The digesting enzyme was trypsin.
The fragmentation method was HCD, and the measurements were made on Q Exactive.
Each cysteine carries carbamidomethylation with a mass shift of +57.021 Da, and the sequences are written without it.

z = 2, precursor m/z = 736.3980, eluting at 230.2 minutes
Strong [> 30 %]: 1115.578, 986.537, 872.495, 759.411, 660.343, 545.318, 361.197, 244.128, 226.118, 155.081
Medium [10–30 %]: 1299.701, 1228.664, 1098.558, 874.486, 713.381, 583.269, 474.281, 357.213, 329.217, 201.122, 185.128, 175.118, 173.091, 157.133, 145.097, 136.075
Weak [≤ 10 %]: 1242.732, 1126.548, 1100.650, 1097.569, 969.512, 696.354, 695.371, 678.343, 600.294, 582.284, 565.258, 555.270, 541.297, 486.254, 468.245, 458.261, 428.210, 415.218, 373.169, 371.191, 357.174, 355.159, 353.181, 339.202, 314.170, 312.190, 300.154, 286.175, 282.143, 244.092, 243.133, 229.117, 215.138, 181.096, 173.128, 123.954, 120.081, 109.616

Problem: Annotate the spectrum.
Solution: y6 759.411; b3-H2O 226.118; y8 986.537; y9 1115.578; y5 660.343; y4 545.318; y7 872.495; y2 361.197; b3 244.128; b2-H2O 155.081; y10 1228.664; a4 329.217; b2 173.091; y1 175.118; b4 357.213; b6-NH3 583.269; internal AL-CO 157.133; internal AL 185.128; y3 474.281; y11 1299.701; a2 145.097; b7 713.381; y9-NH3 1098.558; internal LE 243.133; b5 486.254; b7-NH3 696.354; internal LEN 357.174; internal ALE 314.170; y9-H2O 1097.569; b5-H2O 468.245; b6 600.294; y8-NH3 969.512; internal TAL 286.175; internal DAI 300.154; internal TALE 415.218; a5 458.261; internal ALEN 428.210; b6-H2O 582.284; b7-H2O 695.371; b4-H2O 339.202; internal LE-CO 215.138; internal EN 244.092

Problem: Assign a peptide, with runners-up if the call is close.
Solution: ATALENLVDAIWR (0.99)

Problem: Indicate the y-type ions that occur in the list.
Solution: y1, y2, y3, y4, y5, y6, y7, y8, y9, y10 and y11.